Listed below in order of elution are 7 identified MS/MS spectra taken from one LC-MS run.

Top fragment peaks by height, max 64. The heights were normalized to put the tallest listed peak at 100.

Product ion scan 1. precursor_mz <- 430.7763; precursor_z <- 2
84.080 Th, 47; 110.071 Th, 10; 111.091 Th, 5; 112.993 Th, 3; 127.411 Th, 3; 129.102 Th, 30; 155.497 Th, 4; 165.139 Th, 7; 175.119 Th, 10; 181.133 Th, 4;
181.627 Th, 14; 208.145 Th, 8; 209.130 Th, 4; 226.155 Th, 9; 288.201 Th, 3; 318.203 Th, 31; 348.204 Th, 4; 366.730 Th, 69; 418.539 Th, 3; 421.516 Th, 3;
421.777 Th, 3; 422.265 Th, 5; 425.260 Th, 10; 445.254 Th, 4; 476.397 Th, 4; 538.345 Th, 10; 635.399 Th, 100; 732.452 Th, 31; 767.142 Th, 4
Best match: KPPLHIR
Estimated confidence: very strong, 99%
Other candidates: n/a
Interpreted peaks:
* 175.119 = y1
* 288.201 = y2
* 425.260 = y3
* 538.345 = y4
* 635.399 = y5
* 318.203 = y5++
* 732.452 = y6
* 366.730 = y6++
* 226.155 = b2
* 208.145 = b2-H2O
* 209.130 = b2-NH3
* 422.265 = precursor-NH3++
* 348.204 = internal PLH
* 445.254 = internal PPLH
* 84.080 = Imm-K-NH3
* 110.071 = Imm-H

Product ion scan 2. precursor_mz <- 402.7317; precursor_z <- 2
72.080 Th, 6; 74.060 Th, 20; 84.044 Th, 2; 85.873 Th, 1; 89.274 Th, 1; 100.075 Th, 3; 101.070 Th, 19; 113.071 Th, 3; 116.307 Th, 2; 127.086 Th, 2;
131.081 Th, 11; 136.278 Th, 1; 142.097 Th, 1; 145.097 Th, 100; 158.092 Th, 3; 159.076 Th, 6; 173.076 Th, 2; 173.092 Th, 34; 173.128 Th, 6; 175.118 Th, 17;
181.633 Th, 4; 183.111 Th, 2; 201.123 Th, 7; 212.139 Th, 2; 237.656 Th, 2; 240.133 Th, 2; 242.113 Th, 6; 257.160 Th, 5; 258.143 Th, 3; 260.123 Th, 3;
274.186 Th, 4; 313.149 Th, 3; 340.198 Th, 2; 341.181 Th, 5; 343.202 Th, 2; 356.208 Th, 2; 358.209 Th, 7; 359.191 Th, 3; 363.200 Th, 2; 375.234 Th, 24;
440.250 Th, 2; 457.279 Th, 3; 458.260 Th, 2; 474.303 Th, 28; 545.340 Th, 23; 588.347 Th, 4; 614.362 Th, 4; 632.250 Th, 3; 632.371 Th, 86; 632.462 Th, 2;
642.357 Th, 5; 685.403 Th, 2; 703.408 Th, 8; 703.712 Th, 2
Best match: TASAVTVR
Estimated confidence: very strong, 99%
Other candidates: n/a
Interpreted peaks:
* 175.118 = y1
* 274.186 = y2
* 375.234 = y3
* 474.303 = y4
* 237.656 = y4++
* 545.340 = y5
* 632.371 = y6
* 703.408 = y7
* 173.092 = b2
* 260.123 = b3
* 158.092 = y1-NH3
* 257.160 = y2-NH3
* 358.209 = y3-NH3
* 457.279 = y4-NH3
* 614.362 = y6-H2O
* 685.403 = y7-H2O
* 343.202 = y7-H2O++
* 242.113 = b3-H2O
* 313.149 = b4-H2O
* 74.060 = a1
* 145.097 = a2
* 131.081 = internal AS-CO
* 159.076 = internal AS
* 173.128 = internal VT-CO
* 183.111 = internal VT-H2O
* 201.123 = internal VT
* 240.133 = internal SAV-H2O
* 258.143 = internal SAV
* 359.191 = internal SAVT
* 72.080 = Imm-V

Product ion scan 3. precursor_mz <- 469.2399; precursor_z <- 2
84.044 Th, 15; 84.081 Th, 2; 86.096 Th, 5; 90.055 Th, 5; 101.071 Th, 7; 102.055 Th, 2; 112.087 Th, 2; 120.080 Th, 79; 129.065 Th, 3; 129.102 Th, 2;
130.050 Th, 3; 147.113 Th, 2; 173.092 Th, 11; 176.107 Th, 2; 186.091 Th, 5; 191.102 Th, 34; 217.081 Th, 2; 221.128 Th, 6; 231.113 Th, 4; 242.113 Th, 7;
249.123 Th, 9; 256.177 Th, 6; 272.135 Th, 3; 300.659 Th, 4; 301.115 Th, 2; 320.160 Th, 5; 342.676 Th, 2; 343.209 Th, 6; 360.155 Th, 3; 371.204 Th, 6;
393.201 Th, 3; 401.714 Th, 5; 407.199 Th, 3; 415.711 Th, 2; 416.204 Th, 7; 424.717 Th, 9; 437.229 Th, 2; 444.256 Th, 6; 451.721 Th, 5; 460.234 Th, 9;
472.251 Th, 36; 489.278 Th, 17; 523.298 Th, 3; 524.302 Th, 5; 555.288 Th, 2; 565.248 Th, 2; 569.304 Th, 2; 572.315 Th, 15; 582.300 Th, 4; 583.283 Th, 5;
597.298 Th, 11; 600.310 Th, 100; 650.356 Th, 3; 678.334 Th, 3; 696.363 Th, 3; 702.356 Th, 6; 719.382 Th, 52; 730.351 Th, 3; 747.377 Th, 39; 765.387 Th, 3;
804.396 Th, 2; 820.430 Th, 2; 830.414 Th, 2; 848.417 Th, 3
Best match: RVSEQFTA
Estimated confidence: very strong, 99%
Other candidates: n/a
Interpreted peaks:
* 90.055 = y1
* 191.102 = y2
* 256.177 = b2
* 343.209 = b3
* 472.251 = b4
* 600.310 = b5
* 300.659 = b5++
* 747.377 = b6
* 424.717 = b7++
* 173.092 = y2-H2O
* 320.160 = y3-H2O
* 582.300 = b5-H2O
* 583.283 = b5-NH3
* 730.351 = b6-NH3
* 830.414 = b7-H2O
* 415.711 = b7-H2O++
* 416.204 = b7-NH3++
* 444.256 = a4
* 572.315 = a5
* 719.382 = a6
* 460.234 = precursor-H2O++
* 217.081 = internal SE
* 221.128 = internal FT-CO
* 231.113 = internal FT-H2O
* 249.123 = internal FT
* 84.044 = Imm-E-H2O
* 101.071 = Imm-Q
* 102.055 = Imm-E
* 112.087 = Imm-R-NH3
* 120.080 = Imm-F

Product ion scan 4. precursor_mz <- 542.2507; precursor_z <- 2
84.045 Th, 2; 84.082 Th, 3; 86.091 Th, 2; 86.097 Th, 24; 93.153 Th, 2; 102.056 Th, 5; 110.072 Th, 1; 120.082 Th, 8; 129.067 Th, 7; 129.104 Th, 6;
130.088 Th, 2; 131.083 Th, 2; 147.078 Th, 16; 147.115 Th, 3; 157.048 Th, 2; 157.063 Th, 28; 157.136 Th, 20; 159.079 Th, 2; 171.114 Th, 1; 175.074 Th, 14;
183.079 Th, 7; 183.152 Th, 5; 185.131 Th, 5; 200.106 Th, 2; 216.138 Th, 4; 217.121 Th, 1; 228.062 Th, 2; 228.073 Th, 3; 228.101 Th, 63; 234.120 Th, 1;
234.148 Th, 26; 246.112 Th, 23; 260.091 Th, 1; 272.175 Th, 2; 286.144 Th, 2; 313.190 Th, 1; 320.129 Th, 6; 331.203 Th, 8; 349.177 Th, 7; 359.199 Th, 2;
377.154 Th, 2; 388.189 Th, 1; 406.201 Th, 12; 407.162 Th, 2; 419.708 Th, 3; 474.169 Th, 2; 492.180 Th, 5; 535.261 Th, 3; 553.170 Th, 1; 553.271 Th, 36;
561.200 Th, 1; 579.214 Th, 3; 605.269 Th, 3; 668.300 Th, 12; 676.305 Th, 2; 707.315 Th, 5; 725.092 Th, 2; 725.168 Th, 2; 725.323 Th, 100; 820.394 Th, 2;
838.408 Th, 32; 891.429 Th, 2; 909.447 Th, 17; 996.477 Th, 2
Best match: SSAIGDFGDSK
Estimated confidence: very strong, 99%
Other candidates: n/a
Interpreted peaks:
* 147.115 = y1
* 234.148 = y2
* 349.177 = y3
* 406.201 = y4
* 553.271 = y5
* 668.300 = y6
* 725.323 = y7
* 838.408 = y8
* 419.708 = y8++
* 909.447 = y9
* 996.477 = y10
* 175.074 = b2
* 246.112 = b3
* 359.199 = b4
* 129.104 = y1-H2O
* 130.088 = y1-NH3
* 216.138 = y2-H2O
* 217.121 = y2-NH3
* 388.189 = y4-H2O
* 535.261 = y5-H2O
* 707.315 = y7-H2O
* 820.394 = y8-H2O
* 891.429 = y9-H2O
* 157.063 = b2-H2O
* 228.101 = b3-H2O
* 147.078 = a2
* 331.203 = a4
* 131.083 = internal SA-CO
* 157.136 = internal AI-CO
* 159.079 = internal SA
* 171.114 = internal IG
* 185.131 = internal AI
* 260.091 = internal GDS
* 286.144 = internal IGD
* 320.129 = internal GDF
* 377.154 = internal GDFG
* 407.162 = internal FGDS
* 84.082 = Imm-K-NH3
* 86.097 = Imm-L/I
* 120.082 = Imm-F

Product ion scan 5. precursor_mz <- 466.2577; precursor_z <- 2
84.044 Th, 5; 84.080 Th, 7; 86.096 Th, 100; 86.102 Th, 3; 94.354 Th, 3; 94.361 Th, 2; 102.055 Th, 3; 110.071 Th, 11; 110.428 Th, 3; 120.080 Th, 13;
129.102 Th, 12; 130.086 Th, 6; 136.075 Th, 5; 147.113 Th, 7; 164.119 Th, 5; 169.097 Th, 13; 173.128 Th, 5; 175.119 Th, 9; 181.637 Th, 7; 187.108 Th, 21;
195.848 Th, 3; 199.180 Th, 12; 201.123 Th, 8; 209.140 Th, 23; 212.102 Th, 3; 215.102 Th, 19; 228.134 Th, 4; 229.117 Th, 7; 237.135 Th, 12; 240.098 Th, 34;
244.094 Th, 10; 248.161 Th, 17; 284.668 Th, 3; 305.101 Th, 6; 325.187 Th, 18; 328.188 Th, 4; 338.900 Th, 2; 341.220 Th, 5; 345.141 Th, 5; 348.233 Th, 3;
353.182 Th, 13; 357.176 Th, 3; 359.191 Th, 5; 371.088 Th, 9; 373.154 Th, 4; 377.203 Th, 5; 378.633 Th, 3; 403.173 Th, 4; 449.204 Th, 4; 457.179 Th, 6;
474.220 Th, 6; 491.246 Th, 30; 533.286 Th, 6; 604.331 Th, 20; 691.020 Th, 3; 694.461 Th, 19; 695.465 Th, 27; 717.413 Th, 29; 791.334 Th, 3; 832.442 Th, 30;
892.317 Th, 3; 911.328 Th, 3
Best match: VDLINETK
Estimated confidence: very strong, 99%
Other candidates: n/a
Interpreted peaks:
* 147.113 = y1
* 248.161 = y2
* 377.203 = y3
* 491.246 = y4
* 604.331 = y5
* 717.413 = y6
* 832.442 = y7
* 215.102 = b2
* 328.188 = b3
* 129.102 = y1-H2O
* 130.086 = y1-NH3
* 359.191 = y3-H2O
* 474.220 = y4-NH3
* 187.108 = a2
* 201.123 = internal DL-CO
* 228.134 = internal IN
* 229.117 = internal DL
* 244.094 = internal NE
* 341.220 = internal LIN
* 345.141 = internal NET
* 357.176 = internal INE
* 84.044 = Imm-E-H2O
* 84.080 = Imm-K-NH3
* 86.096 = Imm-L/I
* 102.055 = Imm-E

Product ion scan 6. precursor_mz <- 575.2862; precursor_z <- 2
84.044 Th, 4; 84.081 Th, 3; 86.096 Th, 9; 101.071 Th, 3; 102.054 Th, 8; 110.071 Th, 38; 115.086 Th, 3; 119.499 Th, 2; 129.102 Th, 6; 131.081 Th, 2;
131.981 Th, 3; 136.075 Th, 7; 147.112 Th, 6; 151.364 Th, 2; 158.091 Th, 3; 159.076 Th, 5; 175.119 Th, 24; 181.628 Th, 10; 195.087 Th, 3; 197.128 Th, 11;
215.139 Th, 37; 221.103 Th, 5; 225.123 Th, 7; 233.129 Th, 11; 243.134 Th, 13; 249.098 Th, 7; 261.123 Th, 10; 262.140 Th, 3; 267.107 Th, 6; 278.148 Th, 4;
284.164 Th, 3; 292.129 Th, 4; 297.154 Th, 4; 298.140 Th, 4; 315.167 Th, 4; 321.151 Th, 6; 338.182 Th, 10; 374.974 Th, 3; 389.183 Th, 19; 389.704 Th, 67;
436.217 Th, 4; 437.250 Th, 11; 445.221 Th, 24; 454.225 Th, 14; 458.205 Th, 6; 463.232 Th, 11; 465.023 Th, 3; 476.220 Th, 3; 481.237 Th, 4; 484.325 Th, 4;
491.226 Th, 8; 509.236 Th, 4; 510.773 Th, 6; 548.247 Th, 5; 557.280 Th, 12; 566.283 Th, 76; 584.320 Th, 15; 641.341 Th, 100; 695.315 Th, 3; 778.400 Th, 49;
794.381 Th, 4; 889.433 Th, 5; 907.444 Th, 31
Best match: ELEHGFVYR
Estimated confidence: very strong, 99%
Other candidates: n/a
Interpreted peaks:
* 175.119 = y1
* 338.182 = y2
* 437.250 = y3
* 584.320 = y4
* 641.341 = y5
* 778.400 = y6
* 389.704 = y6++
* 907.444 = y7
* 454.225 = y7++
* 510.773 = y8++
* 243.134 = b2
* 509.236 = b4
* 158.091 = y1-NH3
* 889.433 = y7-H2O
* 445.221 = y7-H2O++
* 225.123 = b2-H2O
* 491.226 = b4-H2O
* 548.247 = b5-H2O
* 695.315 = b6-H2O
* 794.381 = b7-H2O
* 102.054 = a1
* 215.139 = a2
* 566.283 = precursor-H2O++
* 195.087 = internal HG
* 249.098 = internal EH-H2O
* 267.107 = internal EH
* 84.044 = Imm-E-H2O
* 86.096 = Imm-L/I
* 110.071 = Imm-H
* 136.075 = Imm-Y

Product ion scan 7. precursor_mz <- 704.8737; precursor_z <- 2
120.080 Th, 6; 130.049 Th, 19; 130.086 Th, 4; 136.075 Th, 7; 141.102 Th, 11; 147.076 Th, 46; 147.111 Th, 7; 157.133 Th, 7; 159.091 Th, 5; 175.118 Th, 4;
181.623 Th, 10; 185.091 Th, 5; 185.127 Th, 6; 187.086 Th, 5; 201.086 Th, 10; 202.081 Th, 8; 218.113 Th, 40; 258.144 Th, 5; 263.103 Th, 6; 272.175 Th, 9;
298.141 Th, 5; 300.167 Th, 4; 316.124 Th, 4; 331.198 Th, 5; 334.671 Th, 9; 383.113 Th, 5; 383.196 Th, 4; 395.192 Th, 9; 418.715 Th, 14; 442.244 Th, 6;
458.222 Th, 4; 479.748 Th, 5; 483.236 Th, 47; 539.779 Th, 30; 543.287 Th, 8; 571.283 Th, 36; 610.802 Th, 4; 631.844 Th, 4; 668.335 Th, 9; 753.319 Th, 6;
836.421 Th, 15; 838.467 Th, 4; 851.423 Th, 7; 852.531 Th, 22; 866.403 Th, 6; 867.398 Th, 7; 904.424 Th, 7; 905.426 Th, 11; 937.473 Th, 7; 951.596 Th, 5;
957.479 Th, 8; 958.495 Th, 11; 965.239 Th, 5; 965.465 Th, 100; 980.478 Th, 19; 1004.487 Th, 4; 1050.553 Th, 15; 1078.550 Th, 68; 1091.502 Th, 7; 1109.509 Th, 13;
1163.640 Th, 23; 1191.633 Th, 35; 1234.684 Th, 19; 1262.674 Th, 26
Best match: VRGEEPPAELLAQ
Estimated confidence: very strong, 99%
Other candidates: n/a
Interpreted peaks:
* 147.076 = y1
* 218.113 = y2
* 331.198 = y3
* 838.467 = y8
* 442.244 = b4
* 571.283 = b5
* 668.335 = b6
* 334.671 = b6++
* 383.196 = b7++
* 836.421 = b8
* 418.715 = b8++
* 965.465 = b9
* 483.236 = b9++
* 1078.550 = b10
* 539.779 = b10++
* 1191.633 = b11
* 1262.674 = b12
* 631.844 = b12++
* 130.049 = y1-NH3
* 201.086 = y2-NH3
* 543.287 = a5
* 937.473 = a9
* 1050.553 = a10
* 1163.640 = a11
* 1234.684 = a12
* 157.133 = internal LA-CO
* 185.127 = internal LA
* 298.141 = internal PAE
* 395.192 = internal EPPA

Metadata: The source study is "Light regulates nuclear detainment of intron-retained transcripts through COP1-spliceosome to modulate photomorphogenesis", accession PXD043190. Sample organism: Arabidopsis thaliana. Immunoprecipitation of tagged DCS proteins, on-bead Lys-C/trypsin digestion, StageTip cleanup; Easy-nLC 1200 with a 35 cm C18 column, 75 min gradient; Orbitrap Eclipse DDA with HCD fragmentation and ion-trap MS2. The sample: genotype: DCS2 overexpression (YFP tag); treatment: immunoprecipitation bait DCS2 (YFP tag). Enzyme: trypsin. Frag. method: HCD.